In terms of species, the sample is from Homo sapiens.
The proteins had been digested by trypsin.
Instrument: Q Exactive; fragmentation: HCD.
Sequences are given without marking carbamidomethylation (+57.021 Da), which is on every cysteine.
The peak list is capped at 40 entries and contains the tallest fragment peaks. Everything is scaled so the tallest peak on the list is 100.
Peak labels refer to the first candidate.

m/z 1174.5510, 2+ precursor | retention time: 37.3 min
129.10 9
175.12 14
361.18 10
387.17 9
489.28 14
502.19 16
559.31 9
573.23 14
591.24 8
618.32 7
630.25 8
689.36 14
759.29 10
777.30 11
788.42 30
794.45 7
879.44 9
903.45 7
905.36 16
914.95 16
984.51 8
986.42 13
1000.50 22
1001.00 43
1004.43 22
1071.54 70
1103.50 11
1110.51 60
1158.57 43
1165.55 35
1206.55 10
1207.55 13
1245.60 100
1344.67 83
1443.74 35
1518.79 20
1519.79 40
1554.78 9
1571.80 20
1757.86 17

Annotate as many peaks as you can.
175.12 y1 +R, 361.18 y3 +AD, 489.28 y4 +K, 618.32 y5 +E, 689.36 y6 +A, 788.42 y7 +V, 903.45 y8 +D, 1071.54 y10 +PA, 1158.57 y11 +S, 1245.60 y12 +S, 1344.67 y13 +V, 1443.74 y14 +V, 1571.80 y15 +Q, 1757.86 y17 +GE, 879.44 y17(2+), 914.95 y18(2+) +A, 591.24 b5, 777.30 b7 +GE, 905.36 b8 +Q, 1004.43 b9 +V, 1103.50 b10 +V, 1554.78 y15-17, 387.17 b3-18, 502.19 b4-18, 573.23 b5-18, 630.25 b6-18, 759.29 b7-18, 986.42 b9-18, 1165.55 p-18(2+)

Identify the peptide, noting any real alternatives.
EFQDAGEQVVSSPADVAEKADR (0.99)

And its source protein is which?
3-hydroxyisobutyrate dehydrogenase, mitochondrial (HIBADH, P31937), residues 77 to 98.